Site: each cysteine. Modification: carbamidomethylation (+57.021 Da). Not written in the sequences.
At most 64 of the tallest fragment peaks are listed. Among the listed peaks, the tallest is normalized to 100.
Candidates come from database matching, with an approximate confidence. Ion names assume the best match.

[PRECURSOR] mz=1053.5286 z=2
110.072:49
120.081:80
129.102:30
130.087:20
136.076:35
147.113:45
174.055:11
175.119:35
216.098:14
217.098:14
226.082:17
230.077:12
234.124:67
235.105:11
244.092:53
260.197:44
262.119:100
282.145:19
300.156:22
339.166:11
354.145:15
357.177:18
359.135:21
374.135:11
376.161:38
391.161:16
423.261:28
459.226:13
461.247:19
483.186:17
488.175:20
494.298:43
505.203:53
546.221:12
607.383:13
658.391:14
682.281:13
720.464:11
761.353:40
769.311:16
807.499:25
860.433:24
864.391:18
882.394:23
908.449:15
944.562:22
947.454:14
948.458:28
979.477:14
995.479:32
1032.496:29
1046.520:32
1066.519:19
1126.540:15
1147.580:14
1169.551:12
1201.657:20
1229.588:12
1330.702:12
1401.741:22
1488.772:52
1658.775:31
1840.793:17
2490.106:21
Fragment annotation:
ion	m/z
b2	262.119
immonium F	120.081
a2	234.124
b4	505.203
int NE	244.092
y13	1488.772
immonium H	110.072
y1	147.113
y2	260.197
y4	494.298
b3	376.161
immonium Y	136.076
y1-H2O	129.102
y3	423.261
y7	807.499
y8	944.562
y12	1401.741
b3-NH3	359.135
b4-NH3	488.175
y1-NH3	130.087
y10	1201.657
int NEL	357.177
int NE-H2O	226.082
int FNE	391.161
int NE-CO	216.098
y5	607.383
y11	1330.702
int AY	235.105
int NEL-H2O	339.166
y6	720.464
Leading candidate: NFNELSAEEQHSLIAYLK
Match confidence: 0.99
Formula: C94H144N24O31 | Precursor mass error: -0.1 ppm | Explained intensity: 60% | Precursor neutral mass: 2105.043 Da | Order not shown by the fragments: N1-F2, E9-Q10

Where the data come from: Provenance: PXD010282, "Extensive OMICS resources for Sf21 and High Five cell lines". Species in the dataset: Spodoptera frugiperda and Trichoplusia ni. Conditions of this sample: strain: Sf21; material: cells; extract: tryptic peptides, high pH reversed-phase prefractionated; method: MaxQuant Andromeda peak list, HCD FTMS. Proteolysis: trypsin. Peaks come from MaxQuant's processed lists, in which most multiply charged fragments are given as 1+.